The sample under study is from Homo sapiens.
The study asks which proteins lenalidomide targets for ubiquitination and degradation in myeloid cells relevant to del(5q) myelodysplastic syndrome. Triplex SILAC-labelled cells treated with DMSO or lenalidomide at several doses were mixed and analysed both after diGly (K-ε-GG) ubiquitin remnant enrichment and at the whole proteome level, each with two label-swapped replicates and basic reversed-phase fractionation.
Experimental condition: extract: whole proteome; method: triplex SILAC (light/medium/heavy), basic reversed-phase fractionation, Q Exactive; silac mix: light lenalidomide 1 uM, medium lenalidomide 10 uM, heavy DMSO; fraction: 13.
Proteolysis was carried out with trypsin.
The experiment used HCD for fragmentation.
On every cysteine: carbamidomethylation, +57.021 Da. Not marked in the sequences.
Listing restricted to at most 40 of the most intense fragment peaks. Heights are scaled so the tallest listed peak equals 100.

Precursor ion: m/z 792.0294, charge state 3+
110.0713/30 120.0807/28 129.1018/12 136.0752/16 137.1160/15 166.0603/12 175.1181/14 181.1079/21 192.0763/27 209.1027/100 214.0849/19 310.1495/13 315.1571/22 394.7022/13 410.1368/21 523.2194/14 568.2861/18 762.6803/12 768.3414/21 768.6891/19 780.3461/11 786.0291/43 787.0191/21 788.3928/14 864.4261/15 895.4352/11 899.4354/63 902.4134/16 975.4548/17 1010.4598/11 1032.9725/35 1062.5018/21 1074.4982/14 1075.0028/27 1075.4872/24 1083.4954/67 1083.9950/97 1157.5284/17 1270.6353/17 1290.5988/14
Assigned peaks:
175.1181  y(1)+ +R
788.3928  y(7)+
394.7022  y(7)++
975.4548  y(16)++
1032.9725  y(17)++ +D
1083.4954  y(18)++ +T
209.1027  b(2)+ +AH
310.1495  b(3)+ +T
1074.4982  y(18)-H2O++
181.1079  a(2)+
786.0291  precursor-H2O+++
110.0713  H immonium
120.0807  F immonium
136.0752  Y immonium
1075.0028  y(18)-H2O++ 13C
1083.9950  y(18)++ 13C
Best hit: AHTDFFEAFKNYDESGSPRR (prob. 90%)
Precursor error: -4.7 ppm | Explained intensity: 55% | Cleavages seen: 5 of 19 | Neutral mass: 2373.066 Da